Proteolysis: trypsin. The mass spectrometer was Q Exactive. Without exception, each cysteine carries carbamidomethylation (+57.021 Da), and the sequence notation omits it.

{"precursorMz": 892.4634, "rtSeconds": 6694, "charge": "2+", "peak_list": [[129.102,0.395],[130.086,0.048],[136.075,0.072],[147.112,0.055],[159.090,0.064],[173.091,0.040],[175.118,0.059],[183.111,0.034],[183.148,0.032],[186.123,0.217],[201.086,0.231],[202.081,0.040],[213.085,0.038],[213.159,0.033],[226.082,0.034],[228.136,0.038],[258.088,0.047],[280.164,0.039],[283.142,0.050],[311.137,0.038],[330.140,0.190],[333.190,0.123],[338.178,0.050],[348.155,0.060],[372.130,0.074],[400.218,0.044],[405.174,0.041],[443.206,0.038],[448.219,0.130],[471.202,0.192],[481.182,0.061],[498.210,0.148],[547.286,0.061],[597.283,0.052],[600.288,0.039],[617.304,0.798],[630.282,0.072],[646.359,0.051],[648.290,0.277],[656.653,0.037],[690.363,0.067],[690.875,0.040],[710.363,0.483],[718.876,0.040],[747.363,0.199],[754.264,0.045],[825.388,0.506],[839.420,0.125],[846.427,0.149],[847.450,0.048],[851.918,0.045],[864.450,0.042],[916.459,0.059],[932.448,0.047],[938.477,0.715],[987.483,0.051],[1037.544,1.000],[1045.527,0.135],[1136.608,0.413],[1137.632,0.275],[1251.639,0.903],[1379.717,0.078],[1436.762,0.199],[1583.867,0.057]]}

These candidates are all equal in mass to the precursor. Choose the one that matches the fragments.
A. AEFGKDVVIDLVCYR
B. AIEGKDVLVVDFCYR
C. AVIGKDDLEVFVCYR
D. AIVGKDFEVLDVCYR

Choice A, AEFGKDVVIDLVCYR. Matched b and y ions: 20 for A, 3 for B, 4 for C and 5 for D.

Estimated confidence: fairly confident
Identified fragments: y1 = 175.118, y2 = 338.178, y3 = 498.210, y4 = 597.283, y5 = 710.363, y6 = 825.388, y7 = 938.477, y8 = 1037.544, y9 = 1136.608, y10 = 1251.639, y11 = 1379.717, y11++ = 690.363, y12 = 1436.762, y12++ = 718.876, b2 = 201.086, b3 = 348.155, b4 = 405.174, b6 = 648.290, b7 = 747.363, b8 = 846.427, y3-NH3 = 481.182, b3-H2O = 330.140, b6-H2O = 630.282, a2 = 173.091, int(GK) = 186.123, int(VI) = 213.159, int(FGK) = 333.190, int(GKDV) = 400.218, int(FGKD) = 448.219, immonium Y = 136.075